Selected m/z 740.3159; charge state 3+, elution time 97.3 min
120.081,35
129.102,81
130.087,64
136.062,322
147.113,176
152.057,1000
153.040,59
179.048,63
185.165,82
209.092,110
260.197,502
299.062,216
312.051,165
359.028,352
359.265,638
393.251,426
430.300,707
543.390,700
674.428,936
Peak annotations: {"y(1)+": 147.113, "y(2)+": 260.197, "y(3)+": 359.265, "y(4)+": 430.300, "y(5)+": 543.390, "y(6)+": 674.428, "y(1)-H2O+": 129.102, "y(1)-NH3+": 130.087, "b(2)-NH3+": 209.092}
Match: QPVIGDQNS(+79.97)DS(+79.97)DEMLAVLK (strong)
Chemical formula: C86H145N23O39P2S | Explained intensity: 59% | Cleavages seen: 6 of 18 | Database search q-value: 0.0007 | Source protein: Transcriptional regulator ATRX (Atrx, Q61687) | Protein positions: 709-727 | Neutral mass: 2217.926 Da

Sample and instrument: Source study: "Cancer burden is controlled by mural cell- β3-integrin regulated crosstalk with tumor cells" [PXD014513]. Derived from Mus musculus. The study asks how beta3-integrin on mural cells (pericytes) controls paracrine crosstalk with tumor cells. Phosphoproteomes were compared between wild-type and beta3-integrin-null pericytes, and between B16F0 melanoma cells treated for 24 hours with conditioned medium from wild-type or beta3-integrin-null pericytes. Experimental condition: extract: TiO2 phosphopeptide enrichment. The digestion used trypsin. Measured on Q Exactive Plus.